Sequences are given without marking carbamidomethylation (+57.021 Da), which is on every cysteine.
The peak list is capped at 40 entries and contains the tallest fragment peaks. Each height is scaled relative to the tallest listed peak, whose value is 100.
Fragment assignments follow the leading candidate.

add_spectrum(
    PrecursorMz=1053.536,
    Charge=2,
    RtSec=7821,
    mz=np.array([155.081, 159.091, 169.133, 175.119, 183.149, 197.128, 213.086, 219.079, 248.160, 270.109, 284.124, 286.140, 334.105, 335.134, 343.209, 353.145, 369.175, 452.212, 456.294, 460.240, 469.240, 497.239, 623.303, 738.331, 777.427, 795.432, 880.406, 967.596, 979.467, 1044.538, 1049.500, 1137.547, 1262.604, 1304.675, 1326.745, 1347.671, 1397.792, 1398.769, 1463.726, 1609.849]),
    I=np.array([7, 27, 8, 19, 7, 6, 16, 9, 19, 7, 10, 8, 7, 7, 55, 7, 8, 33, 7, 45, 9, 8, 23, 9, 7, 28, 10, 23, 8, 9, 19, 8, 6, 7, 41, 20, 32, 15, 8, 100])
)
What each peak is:
mz,ion
175.12,y1 +R
343.21,y3 +PA
456.29,y4 +I
967.60,y9
1326.75,y12 +PFD
1397.79,y13 +A
1609.85,y15 +PD
497.24,b5
469.24,a5
1044.54,precursor-H2O++
155.08,int GP
169.13,int PV-CO
197.13,int PV
213.09,int PD
270.11,int DGP
284.12,int PDA
286.14,int DGL
369.18,int DGPV
Best hit: QDGPVPDAPFDGLEVLIPAR (0.90)
Mods: none
Chemical formula: C95H148N24O30
Monoisotopic mass: 2105.0793 Da
Backbone bonds with an ion: 7 of 19
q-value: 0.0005
Protein: NIF system FeS cluster assembly NifU N-terminal domain-containing protein (SPO1683, Q5LST3)
Protein's organism: Ruegeria pomeroyi
Order taken from the database: Q1-V5, P6-D7, P9-D11, G12-L16, P18-A19

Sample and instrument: The study covers Alteromonas macleodii and Ruegeria pomeroyi DSS-3. Digestion of the proteins employed trypsin. The instrument in this experiment was Orbitrap Fusion.